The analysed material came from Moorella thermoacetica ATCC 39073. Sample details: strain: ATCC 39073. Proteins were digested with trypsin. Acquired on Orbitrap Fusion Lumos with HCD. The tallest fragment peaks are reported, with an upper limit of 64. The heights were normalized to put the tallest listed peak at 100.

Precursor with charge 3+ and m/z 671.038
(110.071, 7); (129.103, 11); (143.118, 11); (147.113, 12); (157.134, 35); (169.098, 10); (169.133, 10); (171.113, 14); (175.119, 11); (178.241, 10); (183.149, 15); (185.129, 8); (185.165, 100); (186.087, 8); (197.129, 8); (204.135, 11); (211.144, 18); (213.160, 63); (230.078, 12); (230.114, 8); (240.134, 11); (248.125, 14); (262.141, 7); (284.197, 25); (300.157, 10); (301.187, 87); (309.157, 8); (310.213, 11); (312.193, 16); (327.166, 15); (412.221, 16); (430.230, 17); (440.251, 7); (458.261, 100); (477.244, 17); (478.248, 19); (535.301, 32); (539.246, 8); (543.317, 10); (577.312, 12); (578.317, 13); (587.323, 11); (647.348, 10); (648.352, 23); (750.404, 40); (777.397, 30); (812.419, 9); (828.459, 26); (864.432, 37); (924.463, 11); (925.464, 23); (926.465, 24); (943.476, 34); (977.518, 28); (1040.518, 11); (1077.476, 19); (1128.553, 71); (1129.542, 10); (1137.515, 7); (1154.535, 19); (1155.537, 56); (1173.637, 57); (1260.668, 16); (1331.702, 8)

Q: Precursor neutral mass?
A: Result 2010.092 Da; calc: (m/z − 1.00728) × 3.

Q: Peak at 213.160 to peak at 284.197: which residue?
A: Spacing 71.037 -> alanine (A), residue mass 71.037.

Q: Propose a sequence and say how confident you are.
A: IVAVEPAASPVLSGGQPGPHK
Estimated confidence: 0.99

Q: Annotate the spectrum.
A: imm H = 110.07 | y1-18 = 129.10 | y1 = 147.11 | a2 = 185.17 | b2 = 213.16 | internal AAS = 230.11 | internal PAA = 240.13 | b3 = 284.20 | internal AVE = 300.16 | internal PVL = 310.21 | internal PAAS = 327.17 | y5 = 535.30 | y12-18^2+ = 578.32 | y12^2+ = 587.32 | y16^2+ = 750.40 | y8 = 777.40 | y9 = 864.43 | y10 = 977.52 | y12 = 1173.64 | y13 = 1260.67 | y14 = 1331.70
Another precursor seems to contribute: VLGQDGVEIEPGK (2+), giving y2 = 204.14 | y3 = 301.19 | y4 = 430.23 | y5 = 543.32 | y9 = 943.48 | y11 = 1128.55